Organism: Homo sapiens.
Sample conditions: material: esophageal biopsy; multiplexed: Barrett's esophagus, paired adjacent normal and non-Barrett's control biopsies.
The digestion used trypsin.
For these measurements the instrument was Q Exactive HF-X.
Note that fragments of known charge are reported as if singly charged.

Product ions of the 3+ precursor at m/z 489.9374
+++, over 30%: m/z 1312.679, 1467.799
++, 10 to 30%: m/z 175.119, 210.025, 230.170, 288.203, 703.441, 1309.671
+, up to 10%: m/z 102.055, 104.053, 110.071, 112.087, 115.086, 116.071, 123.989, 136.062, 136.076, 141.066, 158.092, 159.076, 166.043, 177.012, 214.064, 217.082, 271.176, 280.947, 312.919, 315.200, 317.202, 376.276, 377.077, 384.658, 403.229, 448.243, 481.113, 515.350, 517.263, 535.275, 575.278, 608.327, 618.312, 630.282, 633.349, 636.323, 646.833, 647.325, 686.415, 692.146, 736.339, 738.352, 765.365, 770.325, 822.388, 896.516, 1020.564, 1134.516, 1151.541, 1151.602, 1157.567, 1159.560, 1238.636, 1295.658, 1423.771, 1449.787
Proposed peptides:
- [TMT6plex]-SMSTEGNK[TMT6plex]R (confidence 0.99)
Calculated mass: 1466.7917 Da; Backbone bonds with an ion: 7 of 8; Protein: Partitioning defective 3 homolog (PARD3, Q8TEW0); Neutral mass: 1466.790 Da
Marked peaks: imm E = 102.06 | imm M = 104.05 | imm R-NH3 = 112.09 | y1-NH3 = 158.09 | y1 = 175.12 | intact tag = 230.17 | y3-NH3^2 = 315.20 | b1 = 317.20 | b2 = 448.24 | y2-NH3 = 515.35 | b3-H2O = 517.26 | b3 = 535.28 | a4 = 608.33 | b4-H2O = 618.31 | b4 = 636.32 | y4-NH3 = 686.42 | y4 = 703.44 | b5 = 765.37 | b6 = 822.39 | y7 = 1020.56 | y8 = 1151.60 | p = 1467.80